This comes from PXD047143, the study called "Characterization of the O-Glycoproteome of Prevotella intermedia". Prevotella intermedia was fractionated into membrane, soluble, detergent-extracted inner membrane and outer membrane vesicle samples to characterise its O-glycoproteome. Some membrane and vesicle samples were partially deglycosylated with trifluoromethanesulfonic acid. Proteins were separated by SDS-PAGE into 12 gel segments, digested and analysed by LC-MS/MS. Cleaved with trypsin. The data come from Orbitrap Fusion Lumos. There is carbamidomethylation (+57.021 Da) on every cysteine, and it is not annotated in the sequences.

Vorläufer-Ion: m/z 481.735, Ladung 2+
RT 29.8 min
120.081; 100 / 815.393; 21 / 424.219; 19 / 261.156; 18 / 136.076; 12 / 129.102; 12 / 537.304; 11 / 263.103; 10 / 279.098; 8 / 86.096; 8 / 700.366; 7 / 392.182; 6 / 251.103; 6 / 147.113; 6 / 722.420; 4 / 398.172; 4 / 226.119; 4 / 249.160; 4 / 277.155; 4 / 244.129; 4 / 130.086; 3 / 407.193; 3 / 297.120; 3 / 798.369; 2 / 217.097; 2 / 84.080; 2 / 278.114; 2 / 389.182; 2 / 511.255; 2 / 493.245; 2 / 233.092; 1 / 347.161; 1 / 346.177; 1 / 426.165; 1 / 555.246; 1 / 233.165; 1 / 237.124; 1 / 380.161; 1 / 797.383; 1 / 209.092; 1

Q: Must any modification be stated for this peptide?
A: Yep: deamidation on N2.

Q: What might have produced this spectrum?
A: FN[Deamidated]YIYNK [confident, 99%]

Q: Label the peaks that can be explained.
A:
- 84.080: K-NH3 immonium
- 86.096: L/I immonium
- 120.081: F immonium
- 129.102: y1-H2O+
- 130.086: y1-NH3+
- 136.076: Y immonium
- 147.113: y1+
- 244.129: y2-NH3+
- 249.160: internal YI-CO
- 251.103: internal N[Deamidated]Y-CO
- 261.156: y2+
- 263.103: b2+
- 277.155: internal YI
- 278.114: internal YN
- 279.098: internal N[Deamidated]Y
- 392.182: internal N[Deamidated]YI
- 398.172: a3+
- 407.193: y3-NH3+
- 424.219: y3+
- 426.165: b3+
- 537.304: y4+
- 555.246: internal N[Deamidated]YIY
- 700.366: y5+
- 798.369: y6-NH3+
- 815.393: y6+